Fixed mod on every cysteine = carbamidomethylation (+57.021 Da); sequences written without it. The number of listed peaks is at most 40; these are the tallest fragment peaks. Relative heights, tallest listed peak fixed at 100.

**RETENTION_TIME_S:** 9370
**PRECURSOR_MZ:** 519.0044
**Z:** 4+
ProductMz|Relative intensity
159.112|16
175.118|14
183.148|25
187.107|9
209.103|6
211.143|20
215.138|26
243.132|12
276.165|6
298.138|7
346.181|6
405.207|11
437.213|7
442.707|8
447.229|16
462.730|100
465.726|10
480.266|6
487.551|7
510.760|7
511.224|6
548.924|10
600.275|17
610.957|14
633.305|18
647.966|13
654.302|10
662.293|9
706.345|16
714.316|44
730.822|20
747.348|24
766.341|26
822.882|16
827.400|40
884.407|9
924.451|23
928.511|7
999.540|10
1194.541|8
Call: IESVIAHEYFHNWTGNR, 99%
Mods: none
Chemical formula: C94H133N27O27
Calculated mass: 2071.9864 Da
Bonds covered: 12 of 16
Neutral mass: 2071.988 Da
Residues the ladder does not order: I1-E2, S3-V4, Y9-F10, G15-N16
Fragment ions:
* 175.118 = y1
* 215.138 = a2
* 243.132 = b2
* 346.181 = y3
* 442.707 = y7^2
* 447.229 = y4
* 487.551 = y11^3
* 511.224 = y12^3
* 548.924 = y13^3
* 610.957 = y15^3
* 633.305 = y5
* 662.293 = y10^2
* 730.822 = y11^2
* 747.348 = y6
* 766.341 = y12^2
* 822.882 = y13^2
* 884.407 = y7
* 1194.541 = y9

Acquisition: The sample was digested using trypsin. For these measurements the instrument was Q Exactive and fragmentation was done by HCD.